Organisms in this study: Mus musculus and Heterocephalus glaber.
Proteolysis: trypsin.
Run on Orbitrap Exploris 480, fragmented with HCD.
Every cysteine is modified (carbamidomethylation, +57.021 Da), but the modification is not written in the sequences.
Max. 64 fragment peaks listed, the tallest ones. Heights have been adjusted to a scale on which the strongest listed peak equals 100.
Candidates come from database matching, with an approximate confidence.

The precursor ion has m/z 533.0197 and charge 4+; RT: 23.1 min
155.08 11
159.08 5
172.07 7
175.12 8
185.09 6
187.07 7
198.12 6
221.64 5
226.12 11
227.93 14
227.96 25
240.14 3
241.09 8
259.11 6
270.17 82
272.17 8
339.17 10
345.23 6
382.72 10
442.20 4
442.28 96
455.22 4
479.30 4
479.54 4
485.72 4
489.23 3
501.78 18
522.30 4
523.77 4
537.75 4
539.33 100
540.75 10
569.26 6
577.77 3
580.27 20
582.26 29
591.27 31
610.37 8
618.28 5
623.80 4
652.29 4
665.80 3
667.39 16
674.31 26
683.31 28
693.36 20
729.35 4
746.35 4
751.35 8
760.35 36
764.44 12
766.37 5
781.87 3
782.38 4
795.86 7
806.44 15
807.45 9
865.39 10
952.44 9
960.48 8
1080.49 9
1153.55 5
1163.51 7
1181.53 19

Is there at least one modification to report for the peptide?
None to report.

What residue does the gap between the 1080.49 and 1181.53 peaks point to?
A gap of 101.04 fits threonine (T), residue mass 101.05.

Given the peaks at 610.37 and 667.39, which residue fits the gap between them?
A residue mass of 57.02, that of glycine (G), matches the observed gap of 57.02.

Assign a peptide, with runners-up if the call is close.
DASPGRGSHSQTPSPGAPPLGR
Posterior probability: 99%

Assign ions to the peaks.
155.08 → internal PG
159.08 → a2
175.12 → y1
185.09 → internal SP
187.07 → b2
221.64 → y4^2
226.12 → internal PGA
270.17 → y5^2
339.17 → internal PSPG
345.23 → y3
382.72 → y8^2
442.28 → y4
522.30 → y5-NH3
539.33 → y5
540.75 → b11^2
582.26 → b12-H2O^2
591.27 → b12^2
610.37 → y6
667.39 → y7
674.31 → b14-H2O^2
683.31 → b14^2
751.35 → b16-H2O^2
760.35 → b16^2
764.44 → y8
795.86 → b17^2
865.39 → b9
1080.49 → b11
1163.51 → b12-H2O
1181.53 → b12

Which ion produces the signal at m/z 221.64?
The signal at m/z 221.64 corresponds to y4^2, namely the last 4 residues (PLGR), charge 2+.

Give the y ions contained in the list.
y1, y3, y4, y5, y6, y7 and y8.

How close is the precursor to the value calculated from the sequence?
The deviation from the calculated m/z of 533.0175 is +4.1 ppm.

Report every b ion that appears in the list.
b2, b9, b11, b12, b14, b16 and b17.